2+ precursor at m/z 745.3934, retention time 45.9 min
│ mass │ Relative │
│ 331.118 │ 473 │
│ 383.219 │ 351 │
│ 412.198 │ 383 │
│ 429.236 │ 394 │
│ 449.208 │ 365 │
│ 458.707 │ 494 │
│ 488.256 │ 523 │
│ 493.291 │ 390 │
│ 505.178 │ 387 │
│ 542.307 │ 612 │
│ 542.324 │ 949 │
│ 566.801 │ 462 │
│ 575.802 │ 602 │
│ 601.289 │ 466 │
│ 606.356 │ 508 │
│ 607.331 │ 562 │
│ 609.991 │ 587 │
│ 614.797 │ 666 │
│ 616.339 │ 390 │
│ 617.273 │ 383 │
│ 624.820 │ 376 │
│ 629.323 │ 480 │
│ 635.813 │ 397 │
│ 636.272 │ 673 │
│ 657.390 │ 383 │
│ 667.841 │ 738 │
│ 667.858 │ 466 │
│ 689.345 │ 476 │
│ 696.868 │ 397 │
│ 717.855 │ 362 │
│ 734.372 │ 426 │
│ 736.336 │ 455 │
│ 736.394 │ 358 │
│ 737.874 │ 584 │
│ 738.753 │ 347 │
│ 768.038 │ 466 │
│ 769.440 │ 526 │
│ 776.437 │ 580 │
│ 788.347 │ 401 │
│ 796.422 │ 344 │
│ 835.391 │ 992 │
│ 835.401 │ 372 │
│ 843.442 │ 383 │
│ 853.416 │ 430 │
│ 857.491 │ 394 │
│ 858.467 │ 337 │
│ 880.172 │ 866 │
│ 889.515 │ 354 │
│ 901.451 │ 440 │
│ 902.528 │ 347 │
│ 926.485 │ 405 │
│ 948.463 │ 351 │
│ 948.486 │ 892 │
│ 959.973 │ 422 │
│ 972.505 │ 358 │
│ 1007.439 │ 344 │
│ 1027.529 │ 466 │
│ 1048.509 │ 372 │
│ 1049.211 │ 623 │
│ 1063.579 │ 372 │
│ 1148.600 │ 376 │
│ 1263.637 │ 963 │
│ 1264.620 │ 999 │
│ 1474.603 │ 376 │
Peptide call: IISDLINSDPQFK, probability 90%
Theoretical neutral mass: 1488.7824 Da | Share of listed intensity explained: 16% | Bonds covered: 5 of 12 | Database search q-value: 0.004
Peaks accounted for: 835.39 is y7 | 948.49 is y8 | 1263.64 is y11 | 429.24 is b4 | 542.32 is b5 | 769.44 is b7 | 736.39 is precursor-H2O^2+

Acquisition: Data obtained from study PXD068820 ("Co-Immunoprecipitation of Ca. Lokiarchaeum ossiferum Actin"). Taxonomy: Candidatus Lokiarchaeum ossiferum. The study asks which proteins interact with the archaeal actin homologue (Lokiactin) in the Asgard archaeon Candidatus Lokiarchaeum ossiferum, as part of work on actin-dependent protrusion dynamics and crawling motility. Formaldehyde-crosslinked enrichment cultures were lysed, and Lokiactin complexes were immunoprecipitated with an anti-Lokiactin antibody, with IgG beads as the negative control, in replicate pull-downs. Experimental condition: material: formaldehyde-crosslinked cell lysate; treatment: IgG beads (control); extract: immunoprecipitation, on-bead digest. Digestion protease: trypsin. Measurements were performed with timsTOF HT as the instrument.